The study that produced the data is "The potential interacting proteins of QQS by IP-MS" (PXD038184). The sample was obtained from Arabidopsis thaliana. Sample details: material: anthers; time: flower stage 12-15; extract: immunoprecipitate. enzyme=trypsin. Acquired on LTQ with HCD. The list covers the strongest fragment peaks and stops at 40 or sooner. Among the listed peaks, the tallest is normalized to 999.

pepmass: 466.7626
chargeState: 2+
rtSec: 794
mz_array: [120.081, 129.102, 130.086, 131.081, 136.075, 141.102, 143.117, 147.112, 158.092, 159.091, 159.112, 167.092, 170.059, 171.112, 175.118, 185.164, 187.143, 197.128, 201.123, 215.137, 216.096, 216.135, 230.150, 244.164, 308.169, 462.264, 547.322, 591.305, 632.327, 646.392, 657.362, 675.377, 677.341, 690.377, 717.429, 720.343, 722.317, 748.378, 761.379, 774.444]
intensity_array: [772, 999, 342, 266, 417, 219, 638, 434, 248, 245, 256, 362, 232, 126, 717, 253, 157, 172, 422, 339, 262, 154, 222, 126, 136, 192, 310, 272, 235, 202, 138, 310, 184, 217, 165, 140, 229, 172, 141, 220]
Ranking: {"[+57.0215]-TGAVTTLGR": 0.75, "SAGLGWTLK": 0.05}
Different peptides fit this precursor.
Assigned peaks (first sequence): y1 = 175.118, y5 = 547.322, y6 = 646.392, y7 = 717.429, y8 = 774.444, b2 = 216.096, y1-NH3 = 158.092, a1 = 131.081